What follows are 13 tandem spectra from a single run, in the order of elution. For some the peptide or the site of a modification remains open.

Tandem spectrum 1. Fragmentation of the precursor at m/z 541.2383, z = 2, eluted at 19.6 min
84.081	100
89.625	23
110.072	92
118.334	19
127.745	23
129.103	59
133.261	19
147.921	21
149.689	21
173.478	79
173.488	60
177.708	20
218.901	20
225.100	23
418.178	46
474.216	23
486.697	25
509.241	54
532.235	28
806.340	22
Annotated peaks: -
Suggested sequence: no reliable match

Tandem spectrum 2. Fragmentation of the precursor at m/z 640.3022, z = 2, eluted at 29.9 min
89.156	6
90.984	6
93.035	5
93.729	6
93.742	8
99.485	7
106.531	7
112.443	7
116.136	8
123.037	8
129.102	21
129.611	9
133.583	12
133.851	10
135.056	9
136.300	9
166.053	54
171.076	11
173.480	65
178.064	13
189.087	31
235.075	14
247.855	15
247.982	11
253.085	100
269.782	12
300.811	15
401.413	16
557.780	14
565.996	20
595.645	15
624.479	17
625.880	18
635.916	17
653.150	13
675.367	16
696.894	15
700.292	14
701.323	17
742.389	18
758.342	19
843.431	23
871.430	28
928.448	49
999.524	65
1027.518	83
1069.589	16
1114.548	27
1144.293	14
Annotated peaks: -
Suggested sequence: unidentified

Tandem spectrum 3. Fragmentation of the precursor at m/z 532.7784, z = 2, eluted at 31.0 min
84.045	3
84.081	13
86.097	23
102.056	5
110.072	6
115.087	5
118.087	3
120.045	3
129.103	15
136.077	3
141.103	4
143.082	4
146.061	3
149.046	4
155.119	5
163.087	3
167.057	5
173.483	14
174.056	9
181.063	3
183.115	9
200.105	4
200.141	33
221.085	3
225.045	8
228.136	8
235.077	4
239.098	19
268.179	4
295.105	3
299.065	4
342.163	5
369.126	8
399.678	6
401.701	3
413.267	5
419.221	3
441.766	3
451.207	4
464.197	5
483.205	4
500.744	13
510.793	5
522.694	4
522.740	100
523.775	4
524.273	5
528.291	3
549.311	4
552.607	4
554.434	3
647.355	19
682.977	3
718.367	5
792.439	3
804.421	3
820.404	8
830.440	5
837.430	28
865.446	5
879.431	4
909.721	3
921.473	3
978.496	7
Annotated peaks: -
Suggested sequence: not identified

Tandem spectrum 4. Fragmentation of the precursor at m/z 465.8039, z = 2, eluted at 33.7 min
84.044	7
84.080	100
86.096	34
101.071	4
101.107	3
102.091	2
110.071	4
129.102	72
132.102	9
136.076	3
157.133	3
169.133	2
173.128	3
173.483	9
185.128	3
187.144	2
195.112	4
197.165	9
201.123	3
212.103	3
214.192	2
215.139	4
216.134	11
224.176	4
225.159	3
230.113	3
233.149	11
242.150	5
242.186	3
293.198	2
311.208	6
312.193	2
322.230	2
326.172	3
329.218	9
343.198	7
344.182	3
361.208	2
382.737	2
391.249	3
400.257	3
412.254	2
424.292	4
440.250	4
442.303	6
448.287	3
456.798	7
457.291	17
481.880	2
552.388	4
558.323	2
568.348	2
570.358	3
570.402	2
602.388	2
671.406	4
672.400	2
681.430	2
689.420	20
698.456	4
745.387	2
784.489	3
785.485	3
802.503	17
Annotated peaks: 132.102 y1 +L | 233.149 y2 +T | 361.208 y3 +Q | 602.388 y5 +KI | 689.420 y6 +S | 802.503 y7 +L | 242.186 b2 +KL | 329.218 b3 +S | 570.402 b5 +KI | 698.456 b6 +Q | 400.257 b7^2 +T | 215.139 y2-18 | 343.198 y3-18 | 344.182 y3-17 | 671.406 y6-18 | 784.489 y7-18 | 224.176 b2-18 | 225.159 b2-17 | 311.208 b3-18 | 312.193 b3-17 | 552.388 b5-18 | 681.430 b6-17 | 391.249 b7-18^2 | 101.107 a1 | 214.192 a2 | 456.798 parent-18^2 | 457.291 parent-17^2 | 173.128 internal-LS-28 | 201.123 internal-LS | 212.103 internal-QT-18 | 216.134 internal-SK | 230.113 internal-QT | 242.150 internal-IQ | 442.303 internal-LSKI | 84.044 immonium Q-17 | 84.080 immonium K-17 | 86.096 immonium L/I | 101.071 immonium Q
Suggested sequence: KLSKIQTL [80%] / KLSKLQTI [15%]
Mass alone cannot separate the I and L versions.

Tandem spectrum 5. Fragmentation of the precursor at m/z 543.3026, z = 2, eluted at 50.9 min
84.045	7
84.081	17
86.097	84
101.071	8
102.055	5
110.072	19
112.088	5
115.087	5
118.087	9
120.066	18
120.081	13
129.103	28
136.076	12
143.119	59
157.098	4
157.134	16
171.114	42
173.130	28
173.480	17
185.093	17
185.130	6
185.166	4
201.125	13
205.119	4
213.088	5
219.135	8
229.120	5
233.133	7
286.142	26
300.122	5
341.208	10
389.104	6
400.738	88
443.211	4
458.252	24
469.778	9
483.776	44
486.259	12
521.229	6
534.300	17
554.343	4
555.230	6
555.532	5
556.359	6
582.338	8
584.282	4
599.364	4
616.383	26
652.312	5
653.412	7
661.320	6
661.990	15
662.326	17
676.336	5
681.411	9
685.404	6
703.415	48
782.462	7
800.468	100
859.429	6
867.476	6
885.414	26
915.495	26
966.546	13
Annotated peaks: 120.066 y1 +T | 219.135 y2 +V | 616.383 y6 | 703.415 y7 +S | 800.468 y8 +P | 400.738 y8^2 | 915.495 y9 +D | 458.252 y9^2 | 171.114 b2 +GL | 286.142 b3 +D | 867.476 b9 | 966.546 b10 +V | 483.776 b10^2 | 102.055 y1-18 | 201.125 y2-18 | 685.404 y7-18 | 782.462 y8-18 | 143.119 a2 | 534.300 parent-18^2 | 157.098 internal-PS-28 | 185.093 internal-PS | 213.088 internal-DP | 229.120 internal-LD | 300.122 internal-DPS | 582.338 internal-PSGARL | 86.097 immonium L/I | 112.088 immonium R-17
Suggested sequence: GLDPSGARLVT [95%]
Chemical formula: C46H80N14O16
Calculated monoisotopic mass: 1084.5877 Da
Precursor mass error: +2.7 ppm
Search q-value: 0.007
Species: Homo sapiens
Residues whose order the peaks leave open: G1-L2, G6-L9

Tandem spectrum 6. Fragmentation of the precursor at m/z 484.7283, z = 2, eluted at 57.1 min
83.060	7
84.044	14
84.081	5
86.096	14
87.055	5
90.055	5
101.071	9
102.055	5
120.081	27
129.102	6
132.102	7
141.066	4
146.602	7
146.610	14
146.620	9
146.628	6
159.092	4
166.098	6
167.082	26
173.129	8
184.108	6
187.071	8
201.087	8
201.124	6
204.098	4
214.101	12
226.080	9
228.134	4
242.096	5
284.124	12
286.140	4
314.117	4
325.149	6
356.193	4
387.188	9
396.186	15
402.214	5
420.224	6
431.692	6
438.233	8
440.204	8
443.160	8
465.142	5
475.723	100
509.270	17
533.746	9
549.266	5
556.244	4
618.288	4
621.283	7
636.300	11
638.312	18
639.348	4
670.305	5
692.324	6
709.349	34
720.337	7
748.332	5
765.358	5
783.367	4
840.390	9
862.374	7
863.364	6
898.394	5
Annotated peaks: -
Suggested sequence: unidentified

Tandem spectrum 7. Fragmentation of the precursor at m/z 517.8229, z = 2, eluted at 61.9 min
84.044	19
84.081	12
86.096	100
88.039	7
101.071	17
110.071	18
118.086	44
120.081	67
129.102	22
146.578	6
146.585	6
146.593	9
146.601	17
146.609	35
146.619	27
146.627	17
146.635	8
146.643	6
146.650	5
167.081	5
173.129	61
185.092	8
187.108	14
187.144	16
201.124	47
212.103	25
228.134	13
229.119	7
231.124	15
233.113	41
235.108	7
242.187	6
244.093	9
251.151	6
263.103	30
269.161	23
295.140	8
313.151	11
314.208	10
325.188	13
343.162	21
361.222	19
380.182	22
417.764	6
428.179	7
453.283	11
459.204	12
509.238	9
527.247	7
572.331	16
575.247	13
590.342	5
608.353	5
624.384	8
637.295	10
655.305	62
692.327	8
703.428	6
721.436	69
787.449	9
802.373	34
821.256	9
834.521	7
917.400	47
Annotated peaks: 269.161 y2 +HL | 624.384 y5 +NLK | 721.436 y6 +P | 361.222 y6^2 | 834.521 y7 +I | 417.764 y7^2 | 201.124 b2 +SL | 314.208 b3 +I | 251.151 y2-18 | 173.129 a2 | 325.188 internal-IPN | 453.283 internal-PNLK | 590.342 internal-PNLKH | 84.081 immonium K-17 | 86.096 immonium L/I | 110.071 immonium H
Suggested sequence: SLIPNLKHL [80%]

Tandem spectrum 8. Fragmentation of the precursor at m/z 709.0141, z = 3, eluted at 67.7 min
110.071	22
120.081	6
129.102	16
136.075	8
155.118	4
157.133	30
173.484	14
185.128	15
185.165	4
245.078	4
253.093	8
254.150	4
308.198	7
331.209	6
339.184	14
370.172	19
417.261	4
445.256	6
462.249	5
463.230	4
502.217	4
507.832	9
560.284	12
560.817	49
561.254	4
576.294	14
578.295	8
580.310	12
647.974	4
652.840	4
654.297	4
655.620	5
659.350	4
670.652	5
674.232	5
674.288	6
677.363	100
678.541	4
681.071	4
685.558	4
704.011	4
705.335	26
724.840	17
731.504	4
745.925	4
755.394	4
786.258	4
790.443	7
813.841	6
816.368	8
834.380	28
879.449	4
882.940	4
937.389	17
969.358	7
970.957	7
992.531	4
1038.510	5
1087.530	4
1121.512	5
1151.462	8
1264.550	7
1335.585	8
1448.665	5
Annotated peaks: -
Suggested sequence: none found

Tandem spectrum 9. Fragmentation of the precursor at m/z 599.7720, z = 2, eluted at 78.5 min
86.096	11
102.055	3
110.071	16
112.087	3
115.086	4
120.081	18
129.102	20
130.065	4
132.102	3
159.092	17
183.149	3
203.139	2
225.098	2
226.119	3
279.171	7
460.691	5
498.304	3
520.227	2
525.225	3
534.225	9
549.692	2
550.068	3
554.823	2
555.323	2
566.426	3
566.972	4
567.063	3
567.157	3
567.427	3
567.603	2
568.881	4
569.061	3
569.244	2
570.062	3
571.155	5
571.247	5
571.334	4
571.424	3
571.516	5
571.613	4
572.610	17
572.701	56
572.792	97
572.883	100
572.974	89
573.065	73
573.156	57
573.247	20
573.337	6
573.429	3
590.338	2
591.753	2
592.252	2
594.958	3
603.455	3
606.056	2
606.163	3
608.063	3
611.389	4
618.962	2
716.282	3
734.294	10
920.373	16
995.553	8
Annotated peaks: -
Suggested sequence: unknown

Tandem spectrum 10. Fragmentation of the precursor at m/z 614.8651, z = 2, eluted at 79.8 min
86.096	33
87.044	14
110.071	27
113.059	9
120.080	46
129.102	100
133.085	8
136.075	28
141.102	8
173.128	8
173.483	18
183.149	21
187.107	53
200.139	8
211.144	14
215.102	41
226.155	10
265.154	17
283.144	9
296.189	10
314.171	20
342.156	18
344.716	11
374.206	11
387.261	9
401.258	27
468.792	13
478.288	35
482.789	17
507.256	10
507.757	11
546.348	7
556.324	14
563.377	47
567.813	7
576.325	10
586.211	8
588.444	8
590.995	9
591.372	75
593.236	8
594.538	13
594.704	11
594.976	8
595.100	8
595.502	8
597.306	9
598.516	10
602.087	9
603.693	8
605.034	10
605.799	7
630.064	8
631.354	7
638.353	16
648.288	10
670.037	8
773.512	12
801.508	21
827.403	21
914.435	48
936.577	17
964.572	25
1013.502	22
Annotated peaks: 265.154 y2 +FV | 638.353 y5 +PLY | 478.288 b4 | 591.372 b5 +I | 296.189 b5^2 | 344.716 b6^2 +P | 801.508 b7 +L | 401.258 b7^2 | 964.572 b8 +Y | 482.789 b8^2 | 556.324 b9^2 +F | 563.377 a5 | 773.512 a7 | 936.577 a8 | 374.206 internal-PLY | 86.096 immonium L/I | 110.071 immonium H | 120.080 immonium F | 136.075 immonium Y
Suggested sequence: RIAHIPLYFV [90%]
Chemical formula: C61H93N15O12
Calculated monoisotopic mass: 1227.7128 Da
Precursor mass error: +2.3 ppm
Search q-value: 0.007
Species: Homo sapiens
Residues whose order the peaks leave open: R1-H4

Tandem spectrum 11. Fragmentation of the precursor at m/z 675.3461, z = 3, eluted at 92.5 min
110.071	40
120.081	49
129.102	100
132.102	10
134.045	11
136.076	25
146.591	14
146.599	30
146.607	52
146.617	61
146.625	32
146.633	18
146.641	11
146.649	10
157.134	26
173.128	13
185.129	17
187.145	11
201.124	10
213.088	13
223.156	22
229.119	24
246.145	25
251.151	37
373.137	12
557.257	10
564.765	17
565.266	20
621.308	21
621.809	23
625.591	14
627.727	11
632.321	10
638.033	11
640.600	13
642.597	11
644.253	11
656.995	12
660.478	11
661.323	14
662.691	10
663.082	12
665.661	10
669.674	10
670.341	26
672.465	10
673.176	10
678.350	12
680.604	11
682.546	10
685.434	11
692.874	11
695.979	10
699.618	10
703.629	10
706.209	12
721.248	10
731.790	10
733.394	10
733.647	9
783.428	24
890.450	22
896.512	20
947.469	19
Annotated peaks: -
Suggested sequence: no reliable match

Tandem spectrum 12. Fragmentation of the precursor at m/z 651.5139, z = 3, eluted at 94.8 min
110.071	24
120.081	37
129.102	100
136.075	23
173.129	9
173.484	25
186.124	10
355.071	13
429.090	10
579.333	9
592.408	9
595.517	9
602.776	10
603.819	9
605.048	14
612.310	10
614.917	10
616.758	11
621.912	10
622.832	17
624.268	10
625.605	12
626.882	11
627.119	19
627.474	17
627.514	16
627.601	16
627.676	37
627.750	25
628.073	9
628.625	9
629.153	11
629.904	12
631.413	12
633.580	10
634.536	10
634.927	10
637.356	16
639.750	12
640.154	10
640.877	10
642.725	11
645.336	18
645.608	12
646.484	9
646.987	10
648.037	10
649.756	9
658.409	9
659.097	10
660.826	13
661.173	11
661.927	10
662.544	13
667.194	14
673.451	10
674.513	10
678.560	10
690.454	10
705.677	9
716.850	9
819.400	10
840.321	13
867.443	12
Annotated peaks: -
Suggested sequence: no reliable match

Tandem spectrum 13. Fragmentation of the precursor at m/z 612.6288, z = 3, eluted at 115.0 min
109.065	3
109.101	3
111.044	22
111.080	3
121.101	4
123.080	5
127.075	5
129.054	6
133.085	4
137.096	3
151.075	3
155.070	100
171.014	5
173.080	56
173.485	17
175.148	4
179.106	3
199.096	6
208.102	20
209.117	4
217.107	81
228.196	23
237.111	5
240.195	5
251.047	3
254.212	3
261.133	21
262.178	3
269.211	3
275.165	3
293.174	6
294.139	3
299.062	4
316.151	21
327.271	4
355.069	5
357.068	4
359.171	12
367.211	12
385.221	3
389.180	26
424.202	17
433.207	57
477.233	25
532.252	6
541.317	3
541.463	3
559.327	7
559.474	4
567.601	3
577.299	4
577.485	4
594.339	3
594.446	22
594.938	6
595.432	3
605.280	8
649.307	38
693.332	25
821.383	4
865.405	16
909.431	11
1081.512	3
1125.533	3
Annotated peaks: -
Suggested sequence: not identified

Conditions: The specimen is from Homo sapiens. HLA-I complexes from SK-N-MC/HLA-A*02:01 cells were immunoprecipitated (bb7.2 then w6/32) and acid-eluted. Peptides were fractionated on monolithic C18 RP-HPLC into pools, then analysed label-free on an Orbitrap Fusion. The sample: run type: fraction series; strain: SK-N-MC expressing HLA-A*02:01; material: cells; health: Ewing sarcoma; treatment: interferon gamma; dose: 100 IU/mL; time: 24 h; extract: HLA class I peptides (bb7.2 immunoprecipitation); fraction: 5. The peptides under study were measured in the absence of a protease digestion step. Spectra were recorded on Orbitrap Fusion using HCD fragmentation.